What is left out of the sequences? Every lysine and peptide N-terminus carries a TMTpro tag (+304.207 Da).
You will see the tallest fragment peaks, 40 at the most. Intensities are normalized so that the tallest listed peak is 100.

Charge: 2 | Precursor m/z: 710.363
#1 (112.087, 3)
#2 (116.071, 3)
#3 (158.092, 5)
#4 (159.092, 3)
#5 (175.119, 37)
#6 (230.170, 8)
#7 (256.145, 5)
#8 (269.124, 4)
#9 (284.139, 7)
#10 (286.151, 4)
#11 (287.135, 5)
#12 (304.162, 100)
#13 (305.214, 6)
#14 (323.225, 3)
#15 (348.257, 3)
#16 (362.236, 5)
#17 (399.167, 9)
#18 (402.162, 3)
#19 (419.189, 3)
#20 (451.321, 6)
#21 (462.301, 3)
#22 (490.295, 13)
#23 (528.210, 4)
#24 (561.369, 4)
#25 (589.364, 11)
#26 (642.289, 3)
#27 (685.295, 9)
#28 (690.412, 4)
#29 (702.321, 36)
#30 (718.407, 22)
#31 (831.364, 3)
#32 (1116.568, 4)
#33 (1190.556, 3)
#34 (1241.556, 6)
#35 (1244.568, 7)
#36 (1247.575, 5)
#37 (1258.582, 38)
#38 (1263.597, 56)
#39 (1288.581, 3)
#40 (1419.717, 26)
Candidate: GQVEPWDER
Confidence: 99%
Not ruled out: none
Share of listed intensity explained: 69%
Bonds covered: 7 of 8
Precursor neutral mass: 1418.711 Da
Order not fixed by the main ion series: P5-W6
What each peak is: 112.087 -> imm. R-NH3, 158.092 -> y(1)-NH3, 159.092 -> imm. W, 175.119 -> y(1), 256.145 -> internal PW-CO, 284.139 -> internal PW, 286.151 -> y(2)-H2O, 287.135 -> y(2)-NH3, 304.162 -> y(2), 305.214 -> tag ion, 362.236 -> b(1), 399.167 -> internal PWD, 402.162 -> y(3)-NH3, 419.189 -> y(3), 462.301 -> a(2), 490.295 -> b(2), 528.210 -> internal EPWD, 561.369 -> a(3), 589.364 -> b(3), 685.295 -> y(5)-NH3, 690.412 -> a(4), 702.321 -> y(5), 718.407 -> b(4), 831.364 -> y(6), 1116.568 -> b(7), 1419.717 -> parent

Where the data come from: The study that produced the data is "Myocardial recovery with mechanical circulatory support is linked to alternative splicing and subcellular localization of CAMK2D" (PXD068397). Organism(s): Homo sapiens. Digestion protease: trypsin. The data come from Q Exactive HF-X. Fragment m/z values are singly charged equivalents where a charge could be assigned, and as recorded otherwise.